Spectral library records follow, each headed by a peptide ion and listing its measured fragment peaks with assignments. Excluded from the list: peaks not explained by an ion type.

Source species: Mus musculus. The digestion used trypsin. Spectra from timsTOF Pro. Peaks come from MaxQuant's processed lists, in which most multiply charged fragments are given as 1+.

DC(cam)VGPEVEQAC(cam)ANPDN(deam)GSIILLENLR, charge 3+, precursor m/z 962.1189
1454.784/1.000 y13
870.539/0.304 y7
757.456/0.289 y6
757.316/0.224 b7
644.371/0.183 y5
1085.455/0.170 b10
1568.824/0.159 y14
531.284/0.143 y4
886.359/0.133 b8
2510.226/0.118 y23
1316.517/0.114 b12
983.624/0.097 y8
1242.702/0.083 y11
1430.568/0.078 b13
1436.767/0.076 y13-18
1870.940/0.076 y17
2453.193/0.069 y22
432.151/0.066 b4
1799.889/0.064 y16
1014.420/0.062 b9
2128.030/0.060 y19
1998.977/0.059 y18
375.131/0.055 b3
2493.192/0.051 y23-17
729.318/0.050 a7
1245.489/0.040 b11
658.248/0.035 b6
276.064/0.035 b2
1550.800/0.034 y14-18
1071.659/0.033 y9 13C
739.304/0.032 b7-18
585.248/0.031 int(PDN(deam)GSI)
1070.662/0.030 y9
402.243/0.030 y3
1853.922/0.026 y17-17
346.116/0.026 int(C(cam)AN)
1639.849/0.022 y15
385.135/0.020 int(PDN(deam)G)
Confidence: probable, 95%